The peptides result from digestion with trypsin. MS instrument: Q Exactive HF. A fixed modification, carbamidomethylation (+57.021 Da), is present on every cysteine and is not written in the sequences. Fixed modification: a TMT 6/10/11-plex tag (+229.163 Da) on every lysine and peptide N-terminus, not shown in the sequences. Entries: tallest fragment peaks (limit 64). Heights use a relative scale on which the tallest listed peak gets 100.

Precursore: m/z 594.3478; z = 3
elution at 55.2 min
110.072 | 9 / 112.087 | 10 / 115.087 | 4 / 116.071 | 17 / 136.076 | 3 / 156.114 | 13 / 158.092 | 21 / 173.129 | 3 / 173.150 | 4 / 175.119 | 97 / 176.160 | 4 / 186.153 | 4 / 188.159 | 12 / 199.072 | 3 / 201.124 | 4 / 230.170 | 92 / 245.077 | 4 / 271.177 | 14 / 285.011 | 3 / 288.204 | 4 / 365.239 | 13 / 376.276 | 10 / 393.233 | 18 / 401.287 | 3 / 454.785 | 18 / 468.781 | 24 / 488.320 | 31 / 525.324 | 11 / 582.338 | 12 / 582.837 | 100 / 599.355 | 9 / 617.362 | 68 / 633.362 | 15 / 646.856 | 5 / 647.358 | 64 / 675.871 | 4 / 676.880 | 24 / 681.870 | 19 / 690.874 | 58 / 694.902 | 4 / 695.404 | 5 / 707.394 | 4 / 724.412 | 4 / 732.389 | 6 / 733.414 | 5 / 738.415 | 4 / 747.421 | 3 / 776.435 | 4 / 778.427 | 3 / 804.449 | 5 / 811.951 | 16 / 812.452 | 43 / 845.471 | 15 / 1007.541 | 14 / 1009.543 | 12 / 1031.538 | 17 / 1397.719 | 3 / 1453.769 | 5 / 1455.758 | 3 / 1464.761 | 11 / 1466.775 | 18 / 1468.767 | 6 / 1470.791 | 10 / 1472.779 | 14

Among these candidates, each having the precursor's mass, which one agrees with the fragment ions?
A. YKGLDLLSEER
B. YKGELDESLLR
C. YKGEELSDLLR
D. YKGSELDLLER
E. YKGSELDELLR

Choice B (YKGELDESLLR). The b and y ion matches total 4 for A, 16 for B, 11 for C, 4 for D and 8 for E.

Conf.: firm
Interpreted peaks:
175.119	y1
288.204	y2
401.287	y3
488.320	y4
617.362	y5
732.389	y6
845.471	y7
1031.538	y9
694.902	y10++
393.233	b1
468.781	b4++
525.324	b5++
582.837	b6++
647.358	b7++
690.874	b8++
747.421	b9++
158.092	y1-NH3
271.177	y2-NH3
599.355	y5-H2O
681.870	b8-H2O++
738.415	b9-H2O++
365.239	a1
173.129	internal SL-CO
201.124	internal SL
245.077	internal DE
112.087	R-NH3 immonium
136.076	Y immonium
230.170	whole tag
695.404	y10++ isotope